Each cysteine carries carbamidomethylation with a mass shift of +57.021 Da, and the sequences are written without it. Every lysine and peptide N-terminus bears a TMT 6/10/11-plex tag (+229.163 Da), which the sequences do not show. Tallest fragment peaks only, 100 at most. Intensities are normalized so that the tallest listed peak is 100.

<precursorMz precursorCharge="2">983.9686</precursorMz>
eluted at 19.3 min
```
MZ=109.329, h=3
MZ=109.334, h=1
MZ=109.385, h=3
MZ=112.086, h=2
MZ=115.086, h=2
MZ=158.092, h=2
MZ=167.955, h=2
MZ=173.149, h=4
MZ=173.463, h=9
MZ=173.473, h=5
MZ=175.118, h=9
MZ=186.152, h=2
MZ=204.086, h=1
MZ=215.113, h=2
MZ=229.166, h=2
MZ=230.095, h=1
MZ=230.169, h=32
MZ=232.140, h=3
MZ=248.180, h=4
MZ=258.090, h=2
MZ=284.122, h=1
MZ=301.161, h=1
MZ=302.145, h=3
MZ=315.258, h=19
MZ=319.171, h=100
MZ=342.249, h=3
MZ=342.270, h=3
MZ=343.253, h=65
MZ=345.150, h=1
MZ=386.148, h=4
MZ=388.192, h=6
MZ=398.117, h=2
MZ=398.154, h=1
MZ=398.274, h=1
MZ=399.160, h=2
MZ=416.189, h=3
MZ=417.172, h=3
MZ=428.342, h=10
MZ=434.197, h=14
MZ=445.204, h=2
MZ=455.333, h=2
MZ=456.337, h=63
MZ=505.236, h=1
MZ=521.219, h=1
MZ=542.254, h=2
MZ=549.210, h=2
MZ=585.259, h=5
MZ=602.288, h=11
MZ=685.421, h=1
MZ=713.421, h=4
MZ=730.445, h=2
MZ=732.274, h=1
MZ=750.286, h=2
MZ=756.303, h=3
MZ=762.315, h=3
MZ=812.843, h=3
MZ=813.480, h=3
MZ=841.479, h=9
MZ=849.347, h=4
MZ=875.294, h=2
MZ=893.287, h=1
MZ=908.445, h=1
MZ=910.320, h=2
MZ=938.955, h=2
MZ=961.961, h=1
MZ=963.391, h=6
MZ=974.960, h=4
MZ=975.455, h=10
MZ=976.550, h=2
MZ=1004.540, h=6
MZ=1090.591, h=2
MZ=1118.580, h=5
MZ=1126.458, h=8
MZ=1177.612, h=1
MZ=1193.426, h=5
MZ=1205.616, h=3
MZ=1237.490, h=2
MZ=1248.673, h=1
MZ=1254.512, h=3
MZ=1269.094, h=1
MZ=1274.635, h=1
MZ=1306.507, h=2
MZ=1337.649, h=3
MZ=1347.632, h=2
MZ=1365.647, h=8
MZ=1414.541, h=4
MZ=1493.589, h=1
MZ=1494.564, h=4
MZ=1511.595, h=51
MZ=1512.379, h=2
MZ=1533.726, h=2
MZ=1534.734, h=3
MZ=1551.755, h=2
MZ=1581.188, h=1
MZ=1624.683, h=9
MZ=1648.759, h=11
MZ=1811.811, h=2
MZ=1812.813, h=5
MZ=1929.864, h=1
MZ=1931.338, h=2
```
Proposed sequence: LLPCQYNSCPAN[Deamidated]SGR
ID confidence: 0.99
Modified residues: deamidation on N12; Mass error: -0.7 ppm; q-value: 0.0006; Protein match: Acid phosphatase-like protein (CTHT_0072020, G0SFT1); Location: 470-484; Residues the ladder does not order: none
Fragment assignments: 112.086: imm(R-NH3) | 158.092: y1-NH3 | 175.118: y1 | 215.113: y2-NH3 | 230.095: PC-CO internal | 230.169: cleaved tag | 232.140: y2 | 258.090: PC internal | 284.122: PAN[Deamidated] internal | 301.161: y3-H2O | 302.145: y3-NH3 | 315.258: a1 | 319.171: y3 | 343.253: b1 | 386.148: PCQ internal | 416.189: y4-H2O | 417.172: y4-NH3 | 428.342: a2 | 434.197: y4 | 456.337: b2 | 505.236: y5 | 549.210: PCQY internal | 585.259: y6-NH3 | 602.288: y6 | 685.421: a4 | 713.421: b4 | 750.286: PCQYNS internal | 756.303: y13 2+ | 762.315: y7 | 812.843: y14 2+ | 813.480: a5 | 841.479: b5 | 849.347: y8 | 963.391: y9 | 974.960: p-H2O 2+ | 975.455: p-NH3 2+ | 976.550: a6 | 1004.540: b6 | 1090.591: a7 | 1118.580: b7 | 1126.458: y10 | 1177.612: a8 | 1205.616: b8 | 1237.490: y11-NH3 | 1254.512: y11 | 1337.649: a9 | 1347.632: b9-H2O | 1365.647: b9 | 1414.541: y12 | 1493.589: y13-H2O | 1494.564: y13-NH3 | 1511.595: y13 | 1533.726: b11 | 1534.734: b11 13C | 1624.683: y14 | 1648.759: b12

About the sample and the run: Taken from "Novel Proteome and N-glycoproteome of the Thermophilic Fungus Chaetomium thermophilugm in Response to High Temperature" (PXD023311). The sample was obtained from Thermochaetoides thermophila. Sample conditions: strain: CGMCC 3.17990; material: mycelium; medium: CCM medium; time: 3 days growth; temperature: 30, 50 and 55 °C mixed in one TMT set; fraction: 11. The proteins were cleaved with trypsin. Peptides were fragmented with HCD and the spectra were recorded on Q Exactive Plus.